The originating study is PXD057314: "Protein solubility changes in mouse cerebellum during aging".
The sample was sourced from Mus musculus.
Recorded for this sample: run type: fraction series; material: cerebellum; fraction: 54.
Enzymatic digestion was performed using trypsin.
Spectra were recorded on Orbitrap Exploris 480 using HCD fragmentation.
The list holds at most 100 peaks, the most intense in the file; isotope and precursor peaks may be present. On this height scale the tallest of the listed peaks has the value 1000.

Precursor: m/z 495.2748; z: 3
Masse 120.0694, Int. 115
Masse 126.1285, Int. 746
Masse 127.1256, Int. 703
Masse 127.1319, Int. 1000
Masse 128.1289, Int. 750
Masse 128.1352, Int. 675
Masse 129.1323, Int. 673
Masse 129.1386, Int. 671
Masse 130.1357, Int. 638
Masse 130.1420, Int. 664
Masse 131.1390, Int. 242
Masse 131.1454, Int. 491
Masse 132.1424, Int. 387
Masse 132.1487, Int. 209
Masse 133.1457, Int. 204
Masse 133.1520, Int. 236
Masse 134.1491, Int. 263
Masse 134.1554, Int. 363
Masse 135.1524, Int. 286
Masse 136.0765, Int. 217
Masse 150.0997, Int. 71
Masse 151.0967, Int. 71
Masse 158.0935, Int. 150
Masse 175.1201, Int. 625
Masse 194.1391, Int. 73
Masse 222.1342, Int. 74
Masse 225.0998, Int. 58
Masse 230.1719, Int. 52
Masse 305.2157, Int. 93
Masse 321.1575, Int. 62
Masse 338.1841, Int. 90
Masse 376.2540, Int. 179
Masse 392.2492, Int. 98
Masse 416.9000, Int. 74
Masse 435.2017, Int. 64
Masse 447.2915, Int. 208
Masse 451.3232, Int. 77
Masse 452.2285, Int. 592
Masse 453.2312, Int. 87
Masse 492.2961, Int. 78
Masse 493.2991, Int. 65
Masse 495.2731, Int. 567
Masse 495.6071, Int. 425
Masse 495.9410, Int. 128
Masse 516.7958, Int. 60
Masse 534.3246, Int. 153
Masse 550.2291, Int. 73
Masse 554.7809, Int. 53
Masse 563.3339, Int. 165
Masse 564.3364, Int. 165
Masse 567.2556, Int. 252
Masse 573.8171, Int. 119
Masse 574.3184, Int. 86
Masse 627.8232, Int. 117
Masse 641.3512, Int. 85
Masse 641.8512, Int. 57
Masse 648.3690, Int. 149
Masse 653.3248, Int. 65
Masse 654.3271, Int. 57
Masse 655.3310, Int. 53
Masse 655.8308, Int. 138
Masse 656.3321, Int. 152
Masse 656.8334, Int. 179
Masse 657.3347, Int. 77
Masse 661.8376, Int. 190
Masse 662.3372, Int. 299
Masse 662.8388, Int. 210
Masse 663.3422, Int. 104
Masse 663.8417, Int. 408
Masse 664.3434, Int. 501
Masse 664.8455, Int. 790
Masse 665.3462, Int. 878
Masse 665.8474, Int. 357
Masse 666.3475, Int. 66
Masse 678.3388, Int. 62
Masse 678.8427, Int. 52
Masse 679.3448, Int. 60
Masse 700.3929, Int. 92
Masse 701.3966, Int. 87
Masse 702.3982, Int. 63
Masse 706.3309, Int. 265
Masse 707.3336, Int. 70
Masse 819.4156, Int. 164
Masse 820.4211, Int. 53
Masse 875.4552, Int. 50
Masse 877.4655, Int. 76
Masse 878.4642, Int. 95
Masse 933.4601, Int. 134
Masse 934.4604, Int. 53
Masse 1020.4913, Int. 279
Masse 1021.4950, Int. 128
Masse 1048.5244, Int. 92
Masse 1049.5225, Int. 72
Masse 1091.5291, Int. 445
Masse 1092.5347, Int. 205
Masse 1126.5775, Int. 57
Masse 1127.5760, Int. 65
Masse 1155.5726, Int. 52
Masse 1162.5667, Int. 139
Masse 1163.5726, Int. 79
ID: [TMTpro]-AASNLRDNYR (firm)
PTMs: a TMTpro tag on the N-terminus
Share of listed intensity explained: 68%
Protein's organism: Mus musculus
Measured neutral mass: 1482.803 Da
Order taken from the database: L5-R6
Labelled peaks:
- 127.1319: reporter
- 128.1289: reporter
- 126.1285: reporter
- 127.1256: reporter
- 128.1352: reporter
- 129.1323: reporter
- 129.1386: reporter
- 130.1420: reporter
- 130.1357: reporter
- 175.1201: y(1)
- 452.2285: y(3)
- 495.2731: prec+++
- 131.1454: reporter
- 1091.5291: y(9)-NH3
- 495.6071: prec+++ isotope
- 132.1424: reporter
- 134.1554: reporter
- 135.1524: reporter
- 1020.4913: y(8)-NH3
- 706.3309: y(5)-NH3
- 134.1491: reporter
- 567.2556: y(4)
- 131.1390: reporter
- 133.1520: reporter
- 136.0765: Imm-Y
- 132.1487: reporter
- 447.2915: b(2)
- 1092.5347: y(9)-NH3 isotope
- 133.1457: reporter
- 376.2540: b(1)
- 819.4156: y(6)-NH3
- 534.3246: b(3)
- 158.0935: y(1)-NH3
- 648.3690: b(4)
- 933.4601: y(7)-NH3
- 1021.4950: y(8)-NH3 isotope
- 495.9410: prec+++ 2nd isotope
- 573.8171: b(8)++
- 305.2157: intact tag
- 338.1841: y(2)
- 453.2312: y(3) isotope
- 574.3184: b(8)++ isotope
- 550.2291: y(4)-NH3
- 707.3336: y(5)-NH3 isotope
- 435.2017: y(3)-NH3
- 321.1575: y(2)-NH3
- 516.7958: b(7)++
- 820.4211: y(6)-NH3 isotope
- 934.4604: y(7)-NH3 isotope
- 554.7809: y(9)++